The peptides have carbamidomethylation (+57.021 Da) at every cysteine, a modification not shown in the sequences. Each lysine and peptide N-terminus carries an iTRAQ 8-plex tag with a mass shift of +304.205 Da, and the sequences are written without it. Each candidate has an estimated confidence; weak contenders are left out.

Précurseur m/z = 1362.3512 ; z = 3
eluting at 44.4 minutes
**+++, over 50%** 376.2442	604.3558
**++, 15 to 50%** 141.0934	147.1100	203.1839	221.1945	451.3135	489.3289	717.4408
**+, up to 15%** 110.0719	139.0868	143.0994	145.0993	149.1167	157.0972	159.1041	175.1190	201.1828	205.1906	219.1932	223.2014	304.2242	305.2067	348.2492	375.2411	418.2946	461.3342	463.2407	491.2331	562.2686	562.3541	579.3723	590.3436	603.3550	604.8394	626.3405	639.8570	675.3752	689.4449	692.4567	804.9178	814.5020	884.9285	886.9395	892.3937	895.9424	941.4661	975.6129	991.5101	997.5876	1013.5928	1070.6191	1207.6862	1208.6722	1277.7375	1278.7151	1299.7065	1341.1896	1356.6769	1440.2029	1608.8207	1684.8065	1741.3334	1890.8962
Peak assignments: 451.3135 = y1 +K | 579.3723 = y2 +Q | 692.4567 = y3 +L | 975.6129 = y6 +PSV | 1277.7375 = y10 | 1684.8065 = y31++ | 1741.3334 = y32++ +I | 376.2442 = b1 +A | 489.3289 = b2 +I | 604.3558 = b3 +D | 717.4408 = b4 +I | 814.5020 = b5 +P | 1013.5928 = b7 +AQ | 1070.6191 = b8 +G | 1207.6862 = b9 +H | 1278.7151 = b10 +A | 639.8570 = b10++ | 675.3752 = b11++ +A | 1608.8207 = b14 +SGD | 804.9178 = b14++ | 884.9285 = b15++ +C | 941.4661 = b16++ +I | 562.3541 = y2-NH3 | 348.2492 = a1 | 461.3342 = a2 | 689.4449 = a4 | 1356.6769 = precursor-NH3+++ | 491.2331 = internal PAQGH | 562.2686 = internal PAQGHA | 110.0719 = immonium H
Ranked matches:
* AIDIPAQGHAASGDCIVSGWGTTSEGGSTPSVLQK + a sodium ion in place of a proton (+21.982 Da) (site open) (confidence 0.90)

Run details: Sampled organism(s): Penaeus vannamei. Experimental condition: material: hepatopancreas; treatment: white spot syndrome virus infection; time: 12 h post infection. enzyme=trypsin. The measurements were made on Q Exactive HF.